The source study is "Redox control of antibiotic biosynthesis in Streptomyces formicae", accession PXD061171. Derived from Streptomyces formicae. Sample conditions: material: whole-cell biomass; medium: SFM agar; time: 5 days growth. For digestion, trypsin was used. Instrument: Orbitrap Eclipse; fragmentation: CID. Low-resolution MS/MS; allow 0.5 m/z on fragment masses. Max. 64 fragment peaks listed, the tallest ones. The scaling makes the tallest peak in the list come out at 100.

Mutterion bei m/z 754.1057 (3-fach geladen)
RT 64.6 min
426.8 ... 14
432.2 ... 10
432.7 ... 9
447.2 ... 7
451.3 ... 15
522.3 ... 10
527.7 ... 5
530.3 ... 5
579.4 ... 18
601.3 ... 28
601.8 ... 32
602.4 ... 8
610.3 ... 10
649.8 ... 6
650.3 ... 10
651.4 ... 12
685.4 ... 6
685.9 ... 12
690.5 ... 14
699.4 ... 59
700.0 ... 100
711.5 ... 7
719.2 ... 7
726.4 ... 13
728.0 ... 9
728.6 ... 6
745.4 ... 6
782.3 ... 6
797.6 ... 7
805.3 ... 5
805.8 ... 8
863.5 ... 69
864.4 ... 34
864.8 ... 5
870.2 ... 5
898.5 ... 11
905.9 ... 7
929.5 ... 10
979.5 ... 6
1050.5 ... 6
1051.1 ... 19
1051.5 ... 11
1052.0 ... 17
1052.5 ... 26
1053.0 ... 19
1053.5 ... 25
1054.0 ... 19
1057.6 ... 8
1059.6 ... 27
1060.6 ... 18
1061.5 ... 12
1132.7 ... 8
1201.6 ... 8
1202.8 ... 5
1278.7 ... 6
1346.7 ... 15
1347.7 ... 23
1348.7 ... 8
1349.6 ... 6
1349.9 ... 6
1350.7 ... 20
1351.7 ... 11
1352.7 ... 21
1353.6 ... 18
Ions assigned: y1 +K[+304.2071] 451.3 | y2 +A 522.3 | y3 +E 651.4 | y5 +PD 863.5 | y5++ 432.2 | y7 +PV 1059.6 | y7++ 530.3 | b2++ +[+304.2071]-K[+304.2071]D 426.8 | b5 +TTF 1201.6 | b5++ 601.8 | b6++ +P 650.3 | b7++ +V 699.4 | b9++ +PD 805.8 | b10++ +E 870.2 | b7-H2O++ 690.5 | y5 13C 864.4 | y7 13C 1060.6 | b5 13C 1202.8
Candidate sequences:
#1 [+304.2071]-K[+304.2071]DTTFPVPDEAK[+304.2071]: secure
Elemental formula: C84[13C]21H169N17[15N]6O30 | Monoisotopic mass: 2259.2932 Da | Error: +0.9 ppm | Intensity explained: 37% | Protein's organism: Streptomyces formicae | Measured neutral mass: 2259.295 Da